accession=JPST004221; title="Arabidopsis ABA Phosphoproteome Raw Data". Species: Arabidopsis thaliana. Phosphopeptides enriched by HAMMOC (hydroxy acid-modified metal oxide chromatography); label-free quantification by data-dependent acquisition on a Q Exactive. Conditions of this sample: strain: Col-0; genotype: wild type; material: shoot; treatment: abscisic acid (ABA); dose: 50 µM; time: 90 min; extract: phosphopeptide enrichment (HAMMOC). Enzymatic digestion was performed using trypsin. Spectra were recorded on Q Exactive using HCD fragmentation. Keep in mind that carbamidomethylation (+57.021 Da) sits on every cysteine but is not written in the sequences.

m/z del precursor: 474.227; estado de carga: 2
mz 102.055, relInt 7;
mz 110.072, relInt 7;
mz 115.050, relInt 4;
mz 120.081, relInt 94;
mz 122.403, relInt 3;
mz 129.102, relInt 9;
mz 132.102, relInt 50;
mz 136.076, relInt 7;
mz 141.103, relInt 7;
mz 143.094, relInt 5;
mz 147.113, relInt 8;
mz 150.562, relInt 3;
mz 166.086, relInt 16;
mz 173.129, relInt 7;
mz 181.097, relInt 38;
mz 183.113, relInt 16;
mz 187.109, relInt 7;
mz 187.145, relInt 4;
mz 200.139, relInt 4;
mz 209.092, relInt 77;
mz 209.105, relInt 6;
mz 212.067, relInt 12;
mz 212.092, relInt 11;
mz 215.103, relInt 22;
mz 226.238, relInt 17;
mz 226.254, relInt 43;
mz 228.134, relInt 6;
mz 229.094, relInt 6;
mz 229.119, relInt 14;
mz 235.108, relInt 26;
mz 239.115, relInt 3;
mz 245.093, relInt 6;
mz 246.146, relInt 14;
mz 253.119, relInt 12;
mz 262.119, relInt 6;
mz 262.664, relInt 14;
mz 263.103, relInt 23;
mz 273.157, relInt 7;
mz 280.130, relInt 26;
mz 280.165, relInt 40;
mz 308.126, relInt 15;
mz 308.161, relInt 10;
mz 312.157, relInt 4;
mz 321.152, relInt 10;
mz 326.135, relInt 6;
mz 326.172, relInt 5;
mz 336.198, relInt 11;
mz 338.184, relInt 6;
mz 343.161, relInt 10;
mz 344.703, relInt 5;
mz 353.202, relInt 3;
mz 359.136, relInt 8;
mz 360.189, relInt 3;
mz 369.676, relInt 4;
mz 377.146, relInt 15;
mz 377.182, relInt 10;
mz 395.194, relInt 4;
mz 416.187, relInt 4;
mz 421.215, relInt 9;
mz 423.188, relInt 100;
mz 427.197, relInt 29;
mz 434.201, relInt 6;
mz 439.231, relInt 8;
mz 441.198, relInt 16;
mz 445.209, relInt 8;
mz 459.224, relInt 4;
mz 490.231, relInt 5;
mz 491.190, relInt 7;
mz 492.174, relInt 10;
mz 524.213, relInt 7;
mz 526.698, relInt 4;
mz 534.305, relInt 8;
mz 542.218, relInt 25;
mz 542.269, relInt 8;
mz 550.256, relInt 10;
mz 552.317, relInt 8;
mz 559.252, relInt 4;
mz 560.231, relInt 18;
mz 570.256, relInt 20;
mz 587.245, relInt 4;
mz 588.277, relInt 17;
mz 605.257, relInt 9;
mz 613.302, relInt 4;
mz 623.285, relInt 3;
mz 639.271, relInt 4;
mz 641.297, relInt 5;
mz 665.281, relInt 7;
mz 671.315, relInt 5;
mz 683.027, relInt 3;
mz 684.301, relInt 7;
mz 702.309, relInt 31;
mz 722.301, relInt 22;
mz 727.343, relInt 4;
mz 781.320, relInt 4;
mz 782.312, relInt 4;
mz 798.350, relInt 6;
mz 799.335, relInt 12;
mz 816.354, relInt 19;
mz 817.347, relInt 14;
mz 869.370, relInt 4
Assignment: EPVDFNNL
Probability: 99%
Not ruled out: -
Modified residues: none
Intensity explained: 41%
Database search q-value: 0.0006
Neutral mass: 946.439 Da
Order not fixed by the main ion series: E1-V3
Explained peaks:
132.102 y1+
246.146 y2+
360.189 y3+
326.172 b3+
441.198 b4+
702.309 b6+
816.354 b7+
228.134 y2-H2O+
229.119 y2-NH3+
343.161 y3-NH3+
490.231 y4-NH3+
605.257 y5-NH3+
209.092 b2-H2O+
308.161 b3-H2O+
423.188 b4-H2O+
570.256 b5-H2O+
684.301 b6-H2O+
798.350 b7-H2O+
799.335 b7-NH3+
102.055 a1+
312.157 int(PVD)
377.146 int(DFN)
459.224 int(PVDF)
491.190 int(DFNN)
120.081 Imm-F